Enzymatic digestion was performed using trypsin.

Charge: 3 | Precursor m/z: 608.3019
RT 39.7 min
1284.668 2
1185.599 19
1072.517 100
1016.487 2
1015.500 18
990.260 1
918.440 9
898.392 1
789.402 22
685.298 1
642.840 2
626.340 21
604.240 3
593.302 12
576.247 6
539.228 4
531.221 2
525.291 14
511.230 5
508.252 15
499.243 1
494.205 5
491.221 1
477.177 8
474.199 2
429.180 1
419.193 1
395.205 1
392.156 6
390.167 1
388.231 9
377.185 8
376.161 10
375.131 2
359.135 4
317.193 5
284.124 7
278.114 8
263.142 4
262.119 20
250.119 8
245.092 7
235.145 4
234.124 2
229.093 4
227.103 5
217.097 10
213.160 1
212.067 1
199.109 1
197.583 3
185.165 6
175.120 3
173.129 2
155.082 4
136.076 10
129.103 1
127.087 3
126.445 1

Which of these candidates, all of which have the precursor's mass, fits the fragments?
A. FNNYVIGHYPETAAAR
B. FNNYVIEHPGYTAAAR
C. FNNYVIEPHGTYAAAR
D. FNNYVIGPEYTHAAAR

Answer: D
Tally of matched b and y ions: 13 for A, 11 for B, 11 for C and 18 for D.

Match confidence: 0.99
Annotation:
m/z 127.087: internal GP-CO
m/z 136.076: imm. Y
m/z 155.082: internal GP
m/z 175.120: y1
m/z 185.165: internal VI-CO
m/z 199.109: internal PE-CO
m/z 213.160: internal VI
m/z 227.103: internal PE
m/z 229.093: internal NN
m/z 234.124: a2
m/z 245.092: b2-NH3
m/z 250.119: internal NY-CO
m/z 262.119: b2
m/z 278.114: internal NY
m/z 284.124: internal GPE
m/z 317.193: y3
m/z 359.135: b3-NH3
m/z 376.161: b3
m/z 377.185: internal NYV
m/z 388.231: y4
m/z 390.167: internal PEY
m/z 392.156: internal NNY
m/z 395.205: y7^2
m/z 499.243: y9-H2O^2
m/z 508.252: y9^2
m/z 511.230: a4
m/z 525.291: y5
m/z 531.221: internal EYTH
m/z 539.228: b4
m/z 593.302: y11^2
m/z 626.340: y6
m/z 642.840: y12^2
m/z 789.402: y7
m/z 918.440: y8
m/z 1015.500: y9
m/z 1016.487: b9-H2O
m/z 1072.517: y10
m/z 1185.599: y11
m/z 1284.668: y12